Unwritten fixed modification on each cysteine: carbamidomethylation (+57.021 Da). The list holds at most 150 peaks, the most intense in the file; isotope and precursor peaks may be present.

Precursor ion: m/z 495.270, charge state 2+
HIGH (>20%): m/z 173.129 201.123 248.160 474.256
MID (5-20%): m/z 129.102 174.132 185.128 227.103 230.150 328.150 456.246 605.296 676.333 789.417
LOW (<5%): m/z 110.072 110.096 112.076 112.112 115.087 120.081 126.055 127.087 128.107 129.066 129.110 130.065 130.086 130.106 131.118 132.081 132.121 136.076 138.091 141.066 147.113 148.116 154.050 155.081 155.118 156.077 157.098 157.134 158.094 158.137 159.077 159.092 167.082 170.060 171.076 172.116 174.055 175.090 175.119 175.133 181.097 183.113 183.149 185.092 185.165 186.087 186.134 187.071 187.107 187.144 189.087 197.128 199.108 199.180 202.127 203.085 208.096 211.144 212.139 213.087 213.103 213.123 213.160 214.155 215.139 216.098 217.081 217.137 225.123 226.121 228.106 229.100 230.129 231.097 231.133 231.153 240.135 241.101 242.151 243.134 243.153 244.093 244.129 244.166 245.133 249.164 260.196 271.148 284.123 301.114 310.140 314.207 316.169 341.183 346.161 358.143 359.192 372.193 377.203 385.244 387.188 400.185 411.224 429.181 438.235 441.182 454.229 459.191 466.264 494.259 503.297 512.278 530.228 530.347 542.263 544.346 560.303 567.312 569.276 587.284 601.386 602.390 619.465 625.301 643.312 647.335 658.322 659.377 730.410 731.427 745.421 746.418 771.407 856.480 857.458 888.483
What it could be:
1. TVIAMPETK | 0.99
Modified residues: none | Molecular formula: C43H76N10O14S | Calculated monoisotopic mass: 988.5263 Da | Share of listed intensity explained: 84%
Peak annotations:
  147.113 y1
  248.160 y2
  377.203 y3
  474.256 y4
  605.296 y5
  676.333 y6
  789.417 y7
  888.483 y8
  201.123 b2
  314.207 b3
  385.244 b4
  129.102 y1-H2O
  130.086 y1-NH3
  230.150 y2-H2O
  359.192 y3-H2O
  456.246 y4-H2O
  587.284 y5-H2O
  658.322 y6-H2O
  771.407 y7-H2O
  183.113 b2-H2O
  173.129 a2
  157.134 internal IA-CO
  175.090 internal AM-CO
  185.128 internal IA
  185.165 internal VI-CO
  199.108 internal PE-CO
  203.085 internal AM
  213.087 internal ET-H2O
  213.160 internal VI
  227.103 internal PE
  229.100 internal MP
  231.097 internal ET
  310.140 internal PET-H2O
  316.169 internal IAM
  328.150 internal PET
  358.143 internal MPE
  429.181 internal AMPE
  459.191 internal MPET
  148.116 y1 isotope
  158.137 internal IA-CO isotope
  174.132 a2 isotope
  175.133 a2 2nd isotope
  186.134 internal IA isotope
  202.127 b2 isotope
  228.106 internal PE isotope
  231.153 y2-H2O isotope
  249.164 y2 isotope

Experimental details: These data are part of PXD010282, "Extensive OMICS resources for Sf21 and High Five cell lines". Organisms in this study: Spodoptera frugiperda and Trichoplusia ni. Experimental condition: strain: Sf21; material: cells; extract: tryptic peptides, high pH reversed-phase prefractionated; method: MaxQuant Andromeda peak list, HCD FTMS. The proteins underwent trypsin digestion. The software merged each recognised isotope cluster into one peak at charge 1.